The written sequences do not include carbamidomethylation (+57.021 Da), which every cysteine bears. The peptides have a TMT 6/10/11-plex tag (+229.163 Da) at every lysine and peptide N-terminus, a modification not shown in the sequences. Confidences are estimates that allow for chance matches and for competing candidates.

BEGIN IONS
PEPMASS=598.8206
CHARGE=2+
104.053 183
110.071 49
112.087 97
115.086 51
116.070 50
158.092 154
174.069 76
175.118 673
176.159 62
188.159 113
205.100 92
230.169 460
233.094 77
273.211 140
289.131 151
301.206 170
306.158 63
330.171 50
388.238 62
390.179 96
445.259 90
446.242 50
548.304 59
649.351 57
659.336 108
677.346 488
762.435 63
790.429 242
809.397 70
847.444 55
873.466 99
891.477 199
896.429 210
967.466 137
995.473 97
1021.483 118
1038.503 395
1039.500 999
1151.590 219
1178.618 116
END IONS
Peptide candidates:
#1 ASGMTLTMR (prob. 0.99)
Intensity explained: 60% | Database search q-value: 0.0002 | Precursor neutral mass: 1195.627 Da | Order taken from the database: M4-T5
Peak identities:
- imm(M), 104.05
- imm(R-NH3), 112.09
- y1-NH3, 158.09
- y1, 175.12
- int. MT-CO, 205.10
- whole tag, 230.17
- int. MT, 233.09
- a1, 273.21
- y2-NH3, 289.13
- b1, 301.21
- y2, 306.16
- b2, 388.24
- y3-NH3, 390.18
- b3, 445.26
- a5, 649.35
- b5-H2O, 659.34
- b5, 677.35
- a6, 762.44
- b6, 790.43
- y7, 809.40
- b7-H2O, 873.47
- b7, 891.48
- y8, 896.43

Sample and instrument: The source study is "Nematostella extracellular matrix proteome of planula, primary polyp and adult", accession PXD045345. The origin of the sample is Nematostella vectensis. Sample details: material: decellularized mesoglea (extracellular matrix). Enzyme: trypsin. Run on Q Exactive.